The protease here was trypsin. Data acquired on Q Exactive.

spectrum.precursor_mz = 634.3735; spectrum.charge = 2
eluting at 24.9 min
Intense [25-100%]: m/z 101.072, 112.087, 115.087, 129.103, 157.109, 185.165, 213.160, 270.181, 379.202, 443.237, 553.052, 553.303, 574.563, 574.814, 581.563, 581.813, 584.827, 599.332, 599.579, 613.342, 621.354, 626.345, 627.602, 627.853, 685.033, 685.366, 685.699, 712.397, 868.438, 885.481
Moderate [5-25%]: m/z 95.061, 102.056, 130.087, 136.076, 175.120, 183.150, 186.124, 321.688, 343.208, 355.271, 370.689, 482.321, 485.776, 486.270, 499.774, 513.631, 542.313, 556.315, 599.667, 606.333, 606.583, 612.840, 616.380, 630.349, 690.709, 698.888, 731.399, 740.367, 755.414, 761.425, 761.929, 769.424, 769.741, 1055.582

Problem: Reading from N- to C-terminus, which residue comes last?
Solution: R, arginine.

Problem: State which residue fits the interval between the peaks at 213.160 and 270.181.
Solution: Difference 57.021, in line with glycine (G) (residue mass 57.021).

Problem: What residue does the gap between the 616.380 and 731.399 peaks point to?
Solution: Taking the difference yields 115.019, in agreement with aspartate (D), residue mass 115.027.

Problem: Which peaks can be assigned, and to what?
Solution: {"immonium Q": 101.072, "immonium R-NH3": 112.087, "y1-H2O": 157.109, "y1": 175.120, "a2": 185.165, "b2": 213.160, "b3": 270.181, "y8^2": 443.237, "y5": 616.380, "y6": 731.399, "y8": 885.481, "y10": 1055.582}

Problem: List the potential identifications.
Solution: IVGLPGDTIQVR
Probability correct: 99%

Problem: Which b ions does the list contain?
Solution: b2 and b3.